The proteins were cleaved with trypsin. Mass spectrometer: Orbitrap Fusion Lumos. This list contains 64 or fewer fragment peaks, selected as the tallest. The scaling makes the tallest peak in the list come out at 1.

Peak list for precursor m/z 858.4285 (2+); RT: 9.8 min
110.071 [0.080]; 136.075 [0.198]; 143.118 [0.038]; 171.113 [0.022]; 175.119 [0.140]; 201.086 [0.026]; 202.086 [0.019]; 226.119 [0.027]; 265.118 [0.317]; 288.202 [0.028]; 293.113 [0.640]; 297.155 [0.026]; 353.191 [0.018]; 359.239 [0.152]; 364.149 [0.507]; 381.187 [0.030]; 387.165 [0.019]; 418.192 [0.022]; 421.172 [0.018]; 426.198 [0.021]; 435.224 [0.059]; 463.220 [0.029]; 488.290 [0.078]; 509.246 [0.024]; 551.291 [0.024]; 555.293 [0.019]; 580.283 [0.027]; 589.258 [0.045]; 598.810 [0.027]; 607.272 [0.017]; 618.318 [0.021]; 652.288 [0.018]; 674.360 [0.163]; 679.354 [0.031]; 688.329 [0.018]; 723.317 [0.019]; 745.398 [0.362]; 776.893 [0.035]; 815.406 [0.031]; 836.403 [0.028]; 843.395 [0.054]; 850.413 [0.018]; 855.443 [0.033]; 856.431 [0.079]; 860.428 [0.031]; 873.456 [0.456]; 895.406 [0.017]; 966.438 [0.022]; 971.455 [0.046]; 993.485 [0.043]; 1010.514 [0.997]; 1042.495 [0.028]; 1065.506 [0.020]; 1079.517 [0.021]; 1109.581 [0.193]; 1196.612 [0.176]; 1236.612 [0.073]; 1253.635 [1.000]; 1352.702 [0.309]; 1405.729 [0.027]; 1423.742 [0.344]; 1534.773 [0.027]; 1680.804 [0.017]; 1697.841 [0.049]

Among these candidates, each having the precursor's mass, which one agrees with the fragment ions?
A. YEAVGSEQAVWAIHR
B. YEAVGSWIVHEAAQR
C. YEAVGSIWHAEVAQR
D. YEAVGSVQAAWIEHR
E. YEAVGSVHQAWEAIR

E fits best. Matched ions (b and y): 13 for A, 13 for B, 13 for C, 14 for D and 22 for E.

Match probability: 99%
Labelled peaks:
imm(H) 110.071
imm(Y) 136.075
AV-CO internal 143.118
AV internal 171.113
y1 175.119
EA internal 201.086
a2 265.118
y2 288.202
b2 293.113
y3 359.239
b3 364.149
GSVH internal 381.187
AWE internal 387.165
a4 435.224
b4 463.220
y9(2+) 555.293
b6-H2O 589.258
y10(2+) 598.810
b6 607.272
y11-H2O(2+) 618.318
y5 674.360
b7-H2O 688.329
y6 745.398
y14(2+) 776.893
a8 815.406
b8 843.395
y7-H2O 855.443
y7-NH3 856.431
y7 873.456
b9 971.455
y8-NH3 993.485
y8 1010.514
b10 1042.495
y9 1109.581
y10 1196.612
y11-NH3 1236.612
y11 1253.635
y12 1352.702
y13-H2O 1405.729
y13 1423.742
y14-H2O 1534.773